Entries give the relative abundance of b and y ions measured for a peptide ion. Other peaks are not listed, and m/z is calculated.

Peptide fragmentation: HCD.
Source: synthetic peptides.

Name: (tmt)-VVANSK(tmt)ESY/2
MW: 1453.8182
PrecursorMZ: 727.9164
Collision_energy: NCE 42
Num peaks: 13
182.081 3 y(1)
329.239 100 b(1)
428.307 60 b(2)
499.344 32 b(3)
529.342 6 b(6)++
593.863 4 b(7)++
613.387 31 b(4)
700.419 15 b(5)
755.414 14 y(4)
842.446 14 y(5)
956.489 13 y(6)
1027.526 17 y(7)
1126.594 16 y(8)

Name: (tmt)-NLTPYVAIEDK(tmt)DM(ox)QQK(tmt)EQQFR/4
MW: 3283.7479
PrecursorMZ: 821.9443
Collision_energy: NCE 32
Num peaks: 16
175.119 29 y(1)
344.213 29 b(1)
457.297 29 b(2)
558.345 86 b(3)
578.305 29 y(4)
647.352 57 y(11)+++
734.382 57 y(9)++
818.461 100 b(5)
909.506 86 b(12)++
909.811 14 y(18)+++
917.529 14 b(6)
988.567 43 b(7)
1037.553 14 b(20)+++
1092.560 14 y(13)++
1184.620 14 y(15)++
1345.720 29 b(10)

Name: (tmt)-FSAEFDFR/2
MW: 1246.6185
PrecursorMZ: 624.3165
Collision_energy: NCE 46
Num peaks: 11
175.119 49 y(1)
322.187 100 y(2)
377.239 15 b(1)
437.214 1 y(3)
464.271 20 b(2)
535.308 15 b(3)
584.283 2 y(4)
664.350 21 b(4)
811.419 2 b(5)
871.394 1 y(7)
926.446 4 b(6)

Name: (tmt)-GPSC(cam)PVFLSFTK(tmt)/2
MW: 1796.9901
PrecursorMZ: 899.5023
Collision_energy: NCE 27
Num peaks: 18
287.192 58 b(1)
376.276 81 y(1)
471.276 21 b(3)
477.323 50 y(2)
624.392 33 y(3)
631.307 100 b(4)
711.424 73 y(4)
756.410 36 y(11)++
824.508 41 y(5)
827.428 42 b(6)
971.576 56 y(6)
974.497 39 b(7)
1167.698 65 y(8)
1174.613 12 b(9)
1321.681 8 b(10)
1327.728 9 y(9)
1422.729 15 b(11)
1511.813 15 y(11)

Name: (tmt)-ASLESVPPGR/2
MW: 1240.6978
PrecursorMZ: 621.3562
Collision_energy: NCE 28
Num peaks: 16
175.119 38 y(1)
301.207 29 b(1)
329.193 8 y(3)
388.239 15 b(2)
426.246 65 y(4)
501.323 13 b(3)
525.314 9 y(5)
612.346 100 y(6)
630.366 42 b(4)
717.398 30 b(5)
741.389 11 y(7)
816.466 67 b(6)
854.473 9 y(8)
913.519 3 b(7)
941.505 17 y(9)
1067.593 5 b(9)

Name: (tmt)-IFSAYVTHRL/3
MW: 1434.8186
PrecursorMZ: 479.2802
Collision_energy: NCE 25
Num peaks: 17
213.135 3 y(3)++
263.658 21 y(4)++
288.203 7 y(2)
313.193 16 y(5)++
343.254 3 b(1)
394.724 16 y(6)++
425.262 26 y(3)
430.243 3 y(7)++
490.323 7 b(2)
526.310 100 y(4)
577.355 17 b(3)
625.378 43 y(5)
648.392 86 b(4)
788.441 14 y(6)
811.455 61 b(5)
859.478 2 y(7)
910.524 8 b(6)

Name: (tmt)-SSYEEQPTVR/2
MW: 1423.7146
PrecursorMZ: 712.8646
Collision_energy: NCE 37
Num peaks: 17
175.119 95 y(1)
274.187 9 y(2)
317.202 28 b(1)
375.235 3 y(3)
404.234 24 b(2)
472.288 37 y(4)
567.298 31 b(3)
600.346 39 y(5)
696.340 69 b(4)
729.389 28 y(6)
825.383 83 b(5)
858.432 13 y(7)
953.441 100 b(6)
1021.495 18 y(8)
1050.494 4 b(7)
1108.527 34 y(9)
1151.542 17 b(8)

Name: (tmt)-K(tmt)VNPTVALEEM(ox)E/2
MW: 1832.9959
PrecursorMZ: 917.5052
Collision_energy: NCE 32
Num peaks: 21
148.060 4 y(1)
295.096 22 y(2)
424.138 5 y(3)
549.358 49 b(6)++
584.876 100 b(7)++
587.428 16 b(1)
641.418 32 b(8)++
666.265 1 y(5)
686.497 12 b(2)
705.940 35 b(9)++
737.302 2 y(6)
770.461 25 b(10)++
800.539 25 b(3)
843.979 3 b(11)++
897.592 2 b(4)
998.640 13 b(5)
1097.708 14 b(6)
1168.745 16 b(7)
1281.829 8 b(8)
1410.872 5 b(9)
1539.915 2 b(10)

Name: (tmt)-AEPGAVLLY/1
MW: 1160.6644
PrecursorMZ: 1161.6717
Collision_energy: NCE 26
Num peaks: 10
301.207 7 b(1)
430.250 69 b(2)
527.303 4 b(3)
584.324 7 b(4)
655.361 39 b(5)
732.429 38 y(7)
754.430 80 b(6)
861.472 6 y(8)
867.514 89 b(7)
980.598 100 b(8)

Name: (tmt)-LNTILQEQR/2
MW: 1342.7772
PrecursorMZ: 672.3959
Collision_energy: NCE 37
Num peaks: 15
175.119 62 y(1)
303.178 100 y(2)
343.254 38 b(1)
432.220 8 y(3)
457.297 28 b(2)
558.345 78 b(3)
560.279 12 y(4)
671.429 96 b(4)
673.363 27 y(5)
784.513 67 b(5)
786.447 20 y(6)
887.495 26 y(7)
912.572 40 b(6)
1001.537 61 y(8)
1041.614 29 b(7)

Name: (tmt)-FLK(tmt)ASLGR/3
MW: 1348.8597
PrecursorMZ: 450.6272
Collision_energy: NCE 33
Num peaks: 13
175.119 66 y(1)
232.140 8 y(2)
345.224 3 y(3)
377.239 18 b(1)
424.294 29 b(3)++
430.779 18 y(6)++
432.257 5 y(4)
459.812 32 b(4)++
487.321 45 y(7)++
490.323 5 b(2)
503.328 97 b(5)++
559.871 53 b(6)++
588.381 100 b(7)++

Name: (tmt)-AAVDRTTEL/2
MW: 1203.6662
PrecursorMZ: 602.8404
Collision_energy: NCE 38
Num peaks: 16
132.102 27 y(1)
261.145 7 y(2)
301.207 48 b(1)
362.192 6 y(3)
371.724 55 b(5)++
372.244 39 b(2)
422.248 14 b(6)++
463.240 2 y(4)
471.313 46 b(3)
472.772 18 b(7)++
537.293 93 b(8)++
586.340 100 b(4)
619.341 82 y(5)
734.368 7 y(6)
833.436 10 y(7)
904.473 31 y(8)

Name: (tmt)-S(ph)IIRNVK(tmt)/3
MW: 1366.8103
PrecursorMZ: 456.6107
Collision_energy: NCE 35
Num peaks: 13
238.176 2 y(2)++
373.248 59 y(4)++
376.276 100 y(1)
390.223 29 b(4)++
397.169 28 b(1)
429.790 39 y(5)++
447.244 12 b(5)++
475.344 38 y(2)
486.332 49 y(6)++
496.778 5 b(6)++
510.253 5 b(2)
589.387 66 y(3)
623.337 14 b(3)